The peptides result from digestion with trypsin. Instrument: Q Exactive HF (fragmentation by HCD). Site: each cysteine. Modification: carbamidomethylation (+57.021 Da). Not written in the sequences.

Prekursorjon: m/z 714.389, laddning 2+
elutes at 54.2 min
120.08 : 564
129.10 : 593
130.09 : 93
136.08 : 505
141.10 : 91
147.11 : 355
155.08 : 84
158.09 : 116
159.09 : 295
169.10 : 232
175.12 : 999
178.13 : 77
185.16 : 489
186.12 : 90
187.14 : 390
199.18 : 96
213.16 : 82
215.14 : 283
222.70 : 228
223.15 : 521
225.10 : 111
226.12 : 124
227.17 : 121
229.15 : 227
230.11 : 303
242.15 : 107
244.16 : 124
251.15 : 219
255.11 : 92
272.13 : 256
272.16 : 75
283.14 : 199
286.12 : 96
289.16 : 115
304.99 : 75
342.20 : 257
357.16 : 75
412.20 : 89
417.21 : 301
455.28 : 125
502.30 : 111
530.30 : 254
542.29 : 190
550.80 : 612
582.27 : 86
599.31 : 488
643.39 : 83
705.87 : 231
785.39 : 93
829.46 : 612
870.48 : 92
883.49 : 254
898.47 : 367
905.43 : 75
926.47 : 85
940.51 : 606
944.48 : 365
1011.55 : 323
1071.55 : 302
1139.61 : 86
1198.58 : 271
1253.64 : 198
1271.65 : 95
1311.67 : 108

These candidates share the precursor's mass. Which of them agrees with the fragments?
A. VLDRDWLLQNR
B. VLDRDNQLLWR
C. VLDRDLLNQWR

VLDRDWLLQNR, choice A.

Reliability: 99%
Ions assigned: y1-NH3 (158.09); imm(W) (159.09); y1 (175.12); a2 (185.16); internal-LL-CO (199.18); b2 (213.16); internal-LL (227.17); internal-LQ (242.15); y2-NH3 (272.13); y2 (289.16); y3 (417.21); y4 (530.30); y8-NH3^2 (542.29); y8^2 (550.80); b5 (599.31); y5 (643.39); prec-NH3^2 (705.87); b6 (785.39); y6 (829.46); a7 (870.48); b7 (898.47); y7-H2O (926.47); y7 (944.48); b8 (1011.55); b9 (1139.61); y9-NH3 (1198.58); b10 (1253.64); y10-NH3 (1311.67)
Likely interfering peptide: MGPAMGPALGAGIER, 2+, precursor 714.36. Ions: b3 (286.12); y9 (883.49); y10 (940.51); y11 (1071.55)